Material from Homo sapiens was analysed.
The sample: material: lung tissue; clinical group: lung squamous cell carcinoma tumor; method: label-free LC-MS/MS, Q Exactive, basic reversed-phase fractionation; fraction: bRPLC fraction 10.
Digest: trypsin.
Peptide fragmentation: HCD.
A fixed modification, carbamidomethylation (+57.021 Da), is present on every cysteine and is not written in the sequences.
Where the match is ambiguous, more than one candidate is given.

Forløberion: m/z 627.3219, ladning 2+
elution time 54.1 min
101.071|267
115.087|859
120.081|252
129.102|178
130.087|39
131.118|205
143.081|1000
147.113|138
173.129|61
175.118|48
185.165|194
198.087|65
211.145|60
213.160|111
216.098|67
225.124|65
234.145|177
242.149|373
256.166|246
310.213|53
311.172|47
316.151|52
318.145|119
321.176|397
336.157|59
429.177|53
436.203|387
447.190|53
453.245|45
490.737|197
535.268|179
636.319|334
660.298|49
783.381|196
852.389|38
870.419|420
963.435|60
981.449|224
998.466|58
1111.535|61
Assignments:
- 143.081: b1
- 115.087: a1
- 870.419: y8
- 321.176: y3
- 436.203: y4
- 242.149: int. LQ
- 636.319: y6
- 101.071: Imm-Q
- 120.081: Imm-F
- 256.166: b2
- 981.449: y9-17
- 490.737: y9-18^2
- 783.381: y7
- 535.268: y5
- 129.102: y1-18
- 234.145: y2
- 147.113: y1
- 318.145: int. SFT-18
- 216.098: int. QS
- 198.087: int. QS-18
- 336.157: int. SFT
- 316.151: int. TVD
- 453.245: b4-18
- 130.087: y1-17
Suggested sequence: [Carbamyl]-VLQSFTVDSSK, confident, 99%
PTMs: carbamylation on the N-terminus; Error: -0.5 ppm; Bond coverage: 10 of 10; Protein match: Filamin-B (FLNB, O75369); Residues: 1439-1449; Residues whose order the peaks leave open: none